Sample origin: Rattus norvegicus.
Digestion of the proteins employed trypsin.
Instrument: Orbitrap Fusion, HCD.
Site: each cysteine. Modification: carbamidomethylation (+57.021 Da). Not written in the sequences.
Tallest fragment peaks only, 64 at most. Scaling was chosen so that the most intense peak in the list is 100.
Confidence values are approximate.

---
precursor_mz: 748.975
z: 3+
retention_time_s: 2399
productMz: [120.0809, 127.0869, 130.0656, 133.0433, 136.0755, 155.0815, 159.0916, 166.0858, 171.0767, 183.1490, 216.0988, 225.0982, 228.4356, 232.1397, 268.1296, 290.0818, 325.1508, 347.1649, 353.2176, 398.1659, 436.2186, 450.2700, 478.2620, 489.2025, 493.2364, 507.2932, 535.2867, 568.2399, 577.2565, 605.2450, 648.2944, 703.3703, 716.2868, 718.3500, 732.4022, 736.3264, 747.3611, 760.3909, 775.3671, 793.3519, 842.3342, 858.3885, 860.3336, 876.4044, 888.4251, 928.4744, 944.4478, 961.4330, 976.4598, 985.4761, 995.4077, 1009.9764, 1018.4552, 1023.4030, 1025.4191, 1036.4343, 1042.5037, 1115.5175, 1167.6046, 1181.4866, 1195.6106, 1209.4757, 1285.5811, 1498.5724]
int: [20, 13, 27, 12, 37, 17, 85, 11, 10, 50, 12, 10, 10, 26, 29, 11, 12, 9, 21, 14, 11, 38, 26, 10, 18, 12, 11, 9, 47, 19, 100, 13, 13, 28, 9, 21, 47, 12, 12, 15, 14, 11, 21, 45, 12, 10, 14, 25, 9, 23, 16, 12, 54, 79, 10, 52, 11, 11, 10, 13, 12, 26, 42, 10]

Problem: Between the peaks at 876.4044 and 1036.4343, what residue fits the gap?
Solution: It works out to 160.0299, which fits cysteine (C) with carbamidomethylation (residue mass 160.0306).

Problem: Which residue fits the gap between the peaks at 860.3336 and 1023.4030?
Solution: Difference 163.0694, in line with tyrosine (Y) (residue mass 163.0633).

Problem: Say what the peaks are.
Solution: y2 +GR = 232.1397 | y3 +D = 347.1649 | y5 +TE = 577.2565 | y6 +A = 648.2944 | y7 +V = 747.3611 | y8 +E = 876.4044 | y9 +C = 1036.4343 | b6 = 716.2868 | b8 +GS = 860.3336 | b9 +Y = 1023.4030 | b10 +W = 1209.4757 | b10^2 = 605.2450 | b12 +CE = 1498.5724 | y8-H2O = 858.3885 | b8-H2O = 842.3342 | a9 = 995.4077 | a10 = 1181.4866 | internal CE = 290.0818 | C(cam) immonium = 133.0433 | Y immonium = 136.0755 | W immonium = 159.0916

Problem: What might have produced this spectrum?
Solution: {"AEREDDGSYWCEVATEDGR": 0.99}

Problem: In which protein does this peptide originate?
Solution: High affinity immunoglobulin gamma Fc receptor I (Fcgr1a, A0A0B4J2J0), residues 249 to 267.

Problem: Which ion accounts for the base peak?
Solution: The peak at m/z 648.2944 is the ion y6, which here means the last 6 residues (ATEDGR), charge 1+.

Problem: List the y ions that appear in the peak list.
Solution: y2, y3, y5, y6, y7, y8 and y9.

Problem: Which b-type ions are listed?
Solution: b6, b8, b9, b10 and b12.